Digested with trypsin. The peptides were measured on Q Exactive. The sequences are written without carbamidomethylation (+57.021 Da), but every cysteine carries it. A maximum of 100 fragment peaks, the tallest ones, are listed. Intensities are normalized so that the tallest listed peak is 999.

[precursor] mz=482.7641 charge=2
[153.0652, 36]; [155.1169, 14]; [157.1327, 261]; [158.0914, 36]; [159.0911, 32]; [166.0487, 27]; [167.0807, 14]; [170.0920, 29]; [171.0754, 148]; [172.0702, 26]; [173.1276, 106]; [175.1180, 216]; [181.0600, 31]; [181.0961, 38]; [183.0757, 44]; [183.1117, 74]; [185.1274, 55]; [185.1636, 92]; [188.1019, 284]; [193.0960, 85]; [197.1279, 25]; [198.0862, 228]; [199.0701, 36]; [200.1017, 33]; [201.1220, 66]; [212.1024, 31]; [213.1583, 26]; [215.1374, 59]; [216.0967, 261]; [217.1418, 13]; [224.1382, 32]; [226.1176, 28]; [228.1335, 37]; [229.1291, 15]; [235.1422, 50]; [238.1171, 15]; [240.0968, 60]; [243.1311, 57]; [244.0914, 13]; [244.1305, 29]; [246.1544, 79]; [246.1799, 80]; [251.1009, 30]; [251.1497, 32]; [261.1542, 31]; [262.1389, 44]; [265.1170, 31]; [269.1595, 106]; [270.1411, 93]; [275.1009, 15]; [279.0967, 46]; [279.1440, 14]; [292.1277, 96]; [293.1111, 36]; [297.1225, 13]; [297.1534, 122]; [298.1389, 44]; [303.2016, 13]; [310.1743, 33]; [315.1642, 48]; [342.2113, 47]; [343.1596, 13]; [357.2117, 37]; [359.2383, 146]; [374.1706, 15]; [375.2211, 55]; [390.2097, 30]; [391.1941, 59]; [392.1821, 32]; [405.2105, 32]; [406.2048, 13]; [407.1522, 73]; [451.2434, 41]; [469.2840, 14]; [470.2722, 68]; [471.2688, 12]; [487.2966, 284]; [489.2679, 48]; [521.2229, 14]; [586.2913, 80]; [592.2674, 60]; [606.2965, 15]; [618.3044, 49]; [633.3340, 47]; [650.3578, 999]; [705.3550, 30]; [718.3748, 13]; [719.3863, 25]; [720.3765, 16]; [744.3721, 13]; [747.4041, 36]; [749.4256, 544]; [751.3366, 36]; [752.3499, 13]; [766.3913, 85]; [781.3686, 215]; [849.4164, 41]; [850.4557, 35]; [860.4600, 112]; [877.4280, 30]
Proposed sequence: NTVYQLAR (99%)
Backbone bonds with an ion: 6 of 7
Neutral mass: 963.514 Da
Order not shown by the fragments: N1-T2
Matched peaks:
157.1327  internal-LA-CO
158.0914  y1-NH3
173.1276  internal-TV-CO
175.1180  y1
183.1117  internal-TV-H2O
185.1274  internal-LA
188.1019  a2
198.0862  b2-H2O
199.0701  b2-NH3
201.1220  internal-TV
216.0967  b2
229.1291  y2-NH3
246.1544  y2
292.1277  internal-YQ
297.1534  b3-H2O
298.1389  b3-NH3
315.1642  b3
342.2113  y3-NH3
359.2383  y3
375.2211  y6++
391.1941  internal-VYQ
405.2105  internal-YQL
469.2840  y4-H2O
470.2722  y4-NH3
487.2966  y4
633.3340  y5-NH3
650.3578  y5
749.4256  y6